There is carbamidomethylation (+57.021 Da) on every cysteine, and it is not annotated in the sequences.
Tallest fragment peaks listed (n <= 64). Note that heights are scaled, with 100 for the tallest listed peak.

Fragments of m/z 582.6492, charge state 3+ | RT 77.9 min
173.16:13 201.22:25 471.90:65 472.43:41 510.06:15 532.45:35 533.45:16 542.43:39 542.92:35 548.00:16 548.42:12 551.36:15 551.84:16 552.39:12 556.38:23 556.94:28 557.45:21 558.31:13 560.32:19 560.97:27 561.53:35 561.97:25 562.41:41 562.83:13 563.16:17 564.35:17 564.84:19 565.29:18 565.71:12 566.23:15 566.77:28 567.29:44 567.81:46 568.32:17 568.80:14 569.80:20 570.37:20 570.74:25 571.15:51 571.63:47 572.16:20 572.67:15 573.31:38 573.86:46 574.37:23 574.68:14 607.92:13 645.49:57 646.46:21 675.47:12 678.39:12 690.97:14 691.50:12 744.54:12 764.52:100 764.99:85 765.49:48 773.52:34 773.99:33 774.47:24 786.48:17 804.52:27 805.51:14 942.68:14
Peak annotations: 532.45 y4, 645.49 y5 +I, 744.54 y6 +V, 942.68 y8 +PT, 471.90 y8^2+, 562.41 b5, 675.47 b6 +L, 804.52 b7 +E, 551.36 b10^2+ +PTV, 607.92 b11^2+ +I, 542.43 b10-H2O^2+, 786.48 b14^2+ or b7-H2O, 533.45 y4 isotope, 646.46 y5 isotope, 805.51 b7 isotope
Proposed sequence: SVFLDLEPTVIDEIR
Confidence: 90%
Modified residues: none; Molecular formula: C79H128N18O26; Calculated monoisotopic mass: 1744.9247 Da; Explained intensity: 23%; Backbone bonds with an ion: 6 of 14; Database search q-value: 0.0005; Order not shown by the fragments: S1-D5, P8-T9, D12-R15

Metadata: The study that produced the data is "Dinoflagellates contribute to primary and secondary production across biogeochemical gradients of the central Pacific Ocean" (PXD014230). Recorded for this sample: organism: marine plankton community; material: particulate biomass on filter; setting: 300 m depth; station: 5. The protein sample was treated with trypsin for digestion. Which instrument? Orbitrap Fusion. Low-resolution MS/MS; allow 0.5 m/z on fragment masses.